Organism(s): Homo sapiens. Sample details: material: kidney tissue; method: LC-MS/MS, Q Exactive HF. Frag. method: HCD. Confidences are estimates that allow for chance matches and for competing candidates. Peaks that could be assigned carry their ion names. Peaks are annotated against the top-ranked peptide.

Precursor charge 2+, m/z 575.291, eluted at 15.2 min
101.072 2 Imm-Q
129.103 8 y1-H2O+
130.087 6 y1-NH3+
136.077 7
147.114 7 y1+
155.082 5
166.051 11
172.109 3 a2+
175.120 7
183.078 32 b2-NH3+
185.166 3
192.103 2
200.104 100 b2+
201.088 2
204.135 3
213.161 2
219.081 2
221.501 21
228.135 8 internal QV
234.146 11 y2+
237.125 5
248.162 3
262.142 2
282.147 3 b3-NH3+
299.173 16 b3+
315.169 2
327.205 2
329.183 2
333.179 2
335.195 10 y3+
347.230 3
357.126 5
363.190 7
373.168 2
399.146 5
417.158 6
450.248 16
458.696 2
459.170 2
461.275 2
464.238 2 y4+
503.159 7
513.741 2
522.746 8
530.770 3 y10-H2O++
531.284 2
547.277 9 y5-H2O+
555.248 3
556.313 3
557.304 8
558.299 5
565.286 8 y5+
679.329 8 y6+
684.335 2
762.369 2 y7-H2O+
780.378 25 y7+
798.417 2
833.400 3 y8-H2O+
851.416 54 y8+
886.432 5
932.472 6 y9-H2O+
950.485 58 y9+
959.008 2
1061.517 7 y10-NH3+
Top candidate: AQVATNTETSK
Conf.: 99%
Lower-ranked matches: none
Elemental formula: C46H80N14O20
Bonds covered: 9 of 10
Protein: AP-1 complex subunit gamma-1 (AP1G1, O43747)
Observed mass: 1148.567 Da
Residues the ladder does not order: A1-Q2